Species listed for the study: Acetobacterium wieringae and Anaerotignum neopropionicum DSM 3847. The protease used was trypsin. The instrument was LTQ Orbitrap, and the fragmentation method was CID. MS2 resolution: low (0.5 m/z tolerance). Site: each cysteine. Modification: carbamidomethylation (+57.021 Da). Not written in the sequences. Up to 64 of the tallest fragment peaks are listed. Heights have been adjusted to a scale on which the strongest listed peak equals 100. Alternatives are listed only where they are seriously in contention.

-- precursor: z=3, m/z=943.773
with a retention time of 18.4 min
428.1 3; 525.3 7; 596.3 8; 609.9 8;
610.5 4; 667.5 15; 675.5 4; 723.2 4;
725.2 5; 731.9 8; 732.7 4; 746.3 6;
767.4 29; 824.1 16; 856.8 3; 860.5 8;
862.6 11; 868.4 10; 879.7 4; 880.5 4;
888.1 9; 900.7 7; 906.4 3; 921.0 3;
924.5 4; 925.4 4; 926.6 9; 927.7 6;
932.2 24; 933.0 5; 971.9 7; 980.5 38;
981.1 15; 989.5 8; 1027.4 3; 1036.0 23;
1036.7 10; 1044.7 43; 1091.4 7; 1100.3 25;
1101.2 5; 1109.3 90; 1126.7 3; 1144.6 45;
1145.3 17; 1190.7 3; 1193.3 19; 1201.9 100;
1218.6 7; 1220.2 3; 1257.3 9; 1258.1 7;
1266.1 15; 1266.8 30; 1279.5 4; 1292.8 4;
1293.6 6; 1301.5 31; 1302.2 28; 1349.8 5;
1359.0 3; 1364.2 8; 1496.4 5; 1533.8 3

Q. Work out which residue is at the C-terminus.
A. R, that is, arginine.

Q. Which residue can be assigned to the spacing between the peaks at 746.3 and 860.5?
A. The spacing comes out at 114.2. That corresponds to asparagine (N), residue mass 114.0.

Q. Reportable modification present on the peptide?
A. No, there is none to report.

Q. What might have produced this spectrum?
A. LNAENAEQANQLAEDTKENANQGNSR [almost certain]

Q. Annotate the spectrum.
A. 428.1 -> b_4, 525.3 -> b_5-NH3, 596.3 -> b_6-NH3, 609.9 -> y_11++, 667.5 -> y_12++, 725.2 -> b_7-NH3, 731.9 -> y_13++, 746.3 -> y_7, 767.4 -> y_14++, 824.1 -> y_15++, 860.5 -> y_8, 868.4 -> y_24+++, 888.1 -> y_16++, 921.0 -> b_17++, 980.5 -> y_18++, 989.5 -> y_9, 1036.0 -> y_19-NH3++ or y_19-H2O++, 1044.7 -> y_19++, 1109.3 -> y_20++, 1144.6 -> y_21++, 1201.9 -> y_22++, 1218.6 -> y_11, 1257.3 -> y_23-H2O++, 1266.1 -> y_23++, 1279.5 -> b_12-NH3, 1301.5 -> y_24++, 1533.8 -> y_14